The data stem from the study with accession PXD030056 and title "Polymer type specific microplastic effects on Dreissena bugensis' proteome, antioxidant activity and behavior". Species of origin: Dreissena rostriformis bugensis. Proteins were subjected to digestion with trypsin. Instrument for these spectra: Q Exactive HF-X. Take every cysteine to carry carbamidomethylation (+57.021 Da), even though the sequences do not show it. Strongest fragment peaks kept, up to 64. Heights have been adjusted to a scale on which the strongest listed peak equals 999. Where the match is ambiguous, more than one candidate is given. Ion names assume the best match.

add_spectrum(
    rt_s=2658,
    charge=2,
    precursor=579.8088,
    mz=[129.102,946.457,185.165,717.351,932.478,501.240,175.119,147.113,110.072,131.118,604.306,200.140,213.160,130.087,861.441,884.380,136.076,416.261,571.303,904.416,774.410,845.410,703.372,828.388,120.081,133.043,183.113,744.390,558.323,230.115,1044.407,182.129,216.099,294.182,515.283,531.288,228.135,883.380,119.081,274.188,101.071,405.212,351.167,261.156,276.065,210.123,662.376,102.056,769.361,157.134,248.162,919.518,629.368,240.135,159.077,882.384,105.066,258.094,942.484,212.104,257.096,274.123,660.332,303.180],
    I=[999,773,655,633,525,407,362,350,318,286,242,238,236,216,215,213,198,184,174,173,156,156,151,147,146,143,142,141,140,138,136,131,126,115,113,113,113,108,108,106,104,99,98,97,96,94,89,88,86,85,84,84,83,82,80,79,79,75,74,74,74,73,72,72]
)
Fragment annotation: 946.457 -> y8, 185.165 -> a2, 717.351 -> y6, 175.119 -> y1, 213.160 -> b2, 416.261 -> y3, 845.410 -> y7, 828.388 -> y7-NH3, 531.288 -> y4, 101.071 -> imm. Q, 102.056 -> imm. E, 660.332 -> y5, 303.180 -> y2
Proposed sequence: VITQGEDIQR
Estimated probability: 0.99
Share of listed intensity explained: 30%
Cleavages seen: 8 of 9
Protein match: Ciliogenesis-associated TTC17-interacting protein (DPMN_058456, A0A9D4HFI1)
Measured neutral mass: 1157.603 Da
Order taken from the database: V1-I2
Looks chimeric with: QVASAVSNEVR, 2+, precursor 580.31. Ions: 228.135 -> b2, 274.188 -> y2, 604.306 -> y5, 703.372 -> y6, 774.410 -> y7, 861.441 -> y8, 932.478 -> y9